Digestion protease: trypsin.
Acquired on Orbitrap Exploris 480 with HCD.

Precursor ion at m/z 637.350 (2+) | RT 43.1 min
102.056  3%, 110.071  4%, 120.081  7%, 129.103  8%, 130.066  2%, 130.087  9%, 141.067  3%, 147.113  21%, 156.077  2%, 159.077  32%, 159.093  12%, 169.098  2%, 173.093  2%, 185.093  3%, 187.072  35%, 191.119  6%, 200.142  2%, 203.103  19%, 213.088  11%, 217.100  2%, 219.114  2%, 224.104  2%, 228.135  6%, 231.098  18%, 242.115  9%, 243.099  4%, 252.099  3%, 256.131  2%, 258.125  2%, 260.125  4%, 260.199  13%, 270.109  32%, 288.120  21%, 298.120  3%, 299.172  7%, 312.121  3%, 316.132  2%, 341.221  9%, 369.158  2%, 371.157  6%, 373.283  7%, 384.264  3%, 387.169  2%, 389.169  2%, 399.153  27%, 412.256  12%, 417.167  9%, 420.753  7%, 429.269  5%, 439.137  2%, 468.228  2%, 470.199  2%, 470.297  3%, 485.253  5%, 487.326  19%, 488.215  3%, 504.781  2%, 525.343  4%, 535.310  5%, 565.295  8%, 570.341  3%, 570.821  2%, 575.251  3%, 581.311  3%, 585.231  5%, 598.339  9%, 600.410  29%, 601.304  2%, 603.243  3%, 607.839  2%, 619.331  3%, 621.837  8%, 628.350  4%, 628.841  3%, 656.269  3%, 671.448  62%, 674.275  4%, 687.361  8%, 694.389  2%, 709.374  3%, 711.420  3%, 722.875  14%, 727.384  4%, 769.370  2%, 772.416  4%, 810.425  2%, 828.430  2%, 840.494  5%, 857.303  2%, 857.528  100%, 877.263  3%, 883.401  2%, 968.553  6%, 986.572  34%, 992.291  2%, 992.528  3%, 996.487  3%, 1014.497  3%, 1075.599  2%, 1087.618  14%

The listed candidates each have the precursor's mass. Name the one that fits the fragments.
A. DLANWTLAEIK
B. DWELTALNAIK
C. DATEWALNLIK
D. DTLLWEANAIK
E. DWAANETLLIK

DATEWALNLIK, listed as C. Matched b and y ions by option: 3 for A, 3 for B, 16 for C, 3 for D and 4 for E.

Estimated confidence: high, 99%
Annotation: 102.056 is E immonium, 129.103 is y1-H2O, 130.087 is y1-NH3, 147.113 is y1, 159.077 is a2, 159.093 is W immonium, 173.093 is int AT, 187.072 is b2, 200.142 is int LN-CO, 203.103 is int TE-CO, 213.088 is int TE-H2O, 228.135 is int LN, 231.098 is int TE, 258.125 is int WA, 260.125 is a3, 260.199 is y2, 270.109 is b3-H2O, 288.120 is b3, 298.120 is int EW-H2O, 299.172 is int ALN, 316.132 is int EW, 341.221 is int LNL, 369.158 is int EWA-H2O, 373.283 is y3, 387.169 is int EWA, 389.169 is a4, 399.153 is b4-H2O, 412.256 is int ALNL, 417.167 is b4, 420.753 is y7-NH3^2, 429.269 is y7^2, 470.297 is y4-NH3, 485.253 is int WALN, 487.326 is y4, 488.215 is int ATEW, 535.310 is y9-H2O^2, 570.821 is y10-H2O^2, 575.251 is a5, 585.231 is b5-H2O, 600.410 is y5, 603.243 is b5, 656.269 is b6-H2O, 671.448 is y6, 674.275 is b6, 840.494 is y7-NH3, 857.528 is y7, 883.401 is b8-H2O, 968.553 is y8-H2O, 986.572 is y8, 996.487 is b9-H2O, 1014.497 is b9, 1087.618 is y9